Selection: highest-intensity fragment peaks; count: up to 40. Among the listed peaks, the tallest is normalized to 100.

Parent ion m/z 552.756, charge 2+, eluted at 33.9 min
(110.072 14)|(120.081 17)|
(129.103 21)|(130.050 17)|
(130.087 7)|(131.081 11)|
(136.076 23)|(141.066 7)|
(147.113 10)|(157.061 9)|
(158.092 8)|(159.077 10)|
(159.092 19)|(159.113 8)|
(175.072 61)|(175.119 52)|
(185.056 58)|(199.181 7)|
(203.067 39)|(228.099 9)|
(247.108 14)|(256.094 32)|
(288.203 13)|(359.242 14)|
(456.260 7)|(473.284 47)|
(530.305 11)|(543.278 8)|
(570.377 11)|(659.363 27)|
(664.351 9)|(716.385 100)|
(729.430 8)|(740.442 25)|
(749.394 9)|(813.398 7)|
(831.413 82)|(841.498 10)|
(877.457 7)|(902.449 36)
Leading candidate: DSADGWNAIR
Match confidence: 0.99
Mods: none | Intensity explained: 71% | Bonds covered: 8 of 9 | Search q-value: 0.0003 | Order not shown by the fragments: D1-S2
Peak labels: [(131.08, "internal-SA-CO"), (141.07, "internal-SA-H2O"), (158.09, "y1-NH3"), (159.08, "internal-SA"), (159.09, "imm W"), (175.07, "a2"), (175.12, "y1"), (185.06, "b2-H2O"), (203.07, "b2"), (256.09, "b3-H2O"), (288.20, "y2"), (359.24, "y3"), (456.26, "y4-NH3"), (473.28, "y4"), (659.36, "y5"), (716.39, "y6"), (813.40, "y7-H2O"), (831.41, "y7"), (902.45, "y8")]

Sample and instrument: The biological material was derived from Triticum aestivum. Sample details: material: protoplasts; genotype: transient expression of TaSGT1-GFP; treatment: bait TaSGT1-GFP; time: 16 h after transfection; extract: immunoprecipitation eluate. For digestion, trypsin was used. The method of fragmentation was HCD.